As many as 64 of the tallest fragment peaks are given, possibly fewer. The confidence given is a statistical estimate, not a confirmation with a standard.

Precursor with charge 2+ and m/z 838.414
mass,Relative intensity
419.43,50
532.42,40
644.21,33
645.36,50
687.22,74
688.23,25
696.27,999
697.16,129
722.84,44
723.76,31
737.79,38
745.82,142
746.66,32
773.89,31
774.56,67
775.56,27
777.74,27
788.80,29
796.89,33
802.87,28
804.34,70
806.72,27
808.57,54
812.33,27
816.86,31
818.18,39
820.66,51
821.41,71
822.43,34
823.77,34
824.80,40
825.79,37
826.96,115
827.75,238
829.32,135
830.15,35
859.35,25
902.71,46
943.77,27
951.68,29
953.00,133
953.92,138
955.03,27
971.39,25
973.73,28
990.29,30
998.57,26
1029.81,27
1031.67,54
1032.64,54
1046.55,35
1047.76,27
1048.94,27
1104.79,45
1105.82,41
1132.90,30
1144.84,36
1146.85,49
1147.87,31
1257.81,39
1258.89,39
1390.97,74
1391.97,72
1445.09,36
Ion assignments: 419.43 is y4, 532.42 is y5, 696.27 is y12++, 745.82 is y13++, 829.32 is precursor-H2O++, 1144.84 is b10, 1146.85 is y10, 1147.87 is y10 M+1, 1257.81 is b11, 1258.89 is b11 M+1, 1390.97 is y12, 1391.97 is y12 M+1
Rank 1: ADVPFDEQELLGNTK
ID confidence: firm
Other contenders: nothing close
Molecular formula: C73H114N18O27; Theoretical neutral mass: 1674.8101 Da; Intensity explained: 40%; Bond coverage: 5 of 14; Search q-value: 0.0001; Neutral mass: 1674.813 Da

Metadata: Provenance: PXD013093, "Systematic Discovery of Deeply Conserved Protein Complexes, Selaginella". The material is from Selaginella moellendorffii. The sample: run type: fraction series; material: green tissue; extract: native protein extract, size exclusion chromatography; fraction: SEC fraction 26. The proteins had been digested by trypsin. Instrument used: Orbitrap Fusion Lumos. Fragment tolerance: 0.5 m/z.